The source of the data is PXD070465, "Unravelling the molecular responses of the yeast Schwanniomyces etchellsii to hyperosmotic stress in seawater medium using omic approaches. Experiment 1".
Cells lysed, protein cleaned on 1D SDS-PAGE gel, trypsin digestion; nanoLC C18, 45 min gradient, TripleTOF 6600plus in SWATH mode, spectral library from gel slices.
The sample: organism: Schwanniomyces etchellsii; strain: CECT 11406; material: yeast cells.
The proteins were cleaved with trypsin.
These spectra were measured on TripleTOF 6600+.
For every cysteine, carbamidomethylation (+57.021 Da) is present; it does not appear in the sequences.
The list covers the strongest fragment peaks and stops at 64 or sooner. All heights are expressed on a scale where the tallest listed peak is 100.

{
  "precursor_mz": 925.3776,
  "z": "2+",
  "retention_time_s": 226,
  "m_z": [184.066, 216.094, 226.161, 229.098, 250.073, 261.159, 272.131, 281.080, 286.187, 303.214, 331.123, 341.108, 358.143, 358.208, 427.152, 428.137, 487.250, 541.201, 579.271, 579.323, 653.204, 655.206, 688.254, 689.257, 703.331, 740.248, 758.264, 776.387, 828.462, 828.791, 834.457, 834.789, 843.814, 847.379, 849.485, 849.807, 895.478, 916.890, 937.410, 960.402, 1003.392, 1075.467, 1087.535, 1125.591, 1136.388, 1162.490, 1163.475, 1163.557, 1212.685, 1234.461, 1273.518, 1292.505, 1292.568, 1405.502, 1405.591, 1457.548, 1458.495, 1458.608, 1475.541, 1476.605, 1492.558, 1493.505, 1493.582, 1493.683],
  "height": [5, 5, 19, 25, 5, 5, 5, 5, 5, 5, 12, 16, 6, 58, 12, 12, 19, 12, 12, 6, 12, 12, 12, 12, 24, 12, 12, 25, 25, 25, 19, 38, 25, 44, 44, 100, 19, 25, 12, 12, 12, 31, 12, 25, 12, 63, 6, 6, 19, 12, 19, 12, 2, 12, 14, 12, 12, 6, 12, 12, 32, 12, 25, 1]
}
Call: NNESNESNNSGSEEPKN, probability 99%
Modified residues: none | Calculated monoisotopic mass: 1848.7358 Da | Error: +2.6 ppm | Matched intensity: 39% | Bond coverage: 11 of 16
Matched peaks: [(1162.490, "y(11)+"), (358.208, "y(3)+"), (847.379, "y(8)+"), (1492.558, "b(14)+"), (1075.467, "y(10)+"), (229.098, "b(2)+"), (703.331, "y(6)+"), (487.250, "y(4)+"), (1273.518, "y(12)-H2O+"), (341.108, "b(3)-NH3+"), (1405.591, "y(13)+"), (331.123, "internal NES"), (427.152, "b(4)-H2O+"), (428.137, "b(4)-NH3+"), (541.201, "b(5)-H2O+"), (688.254, "b(6)+"), (758.264, "b(7)-NH3+"), (1234.461, "b(12)+"), (1475.541, "b(14)-NH3+"), (358.143, "b(3)+"), (261.159, "y(2)+")]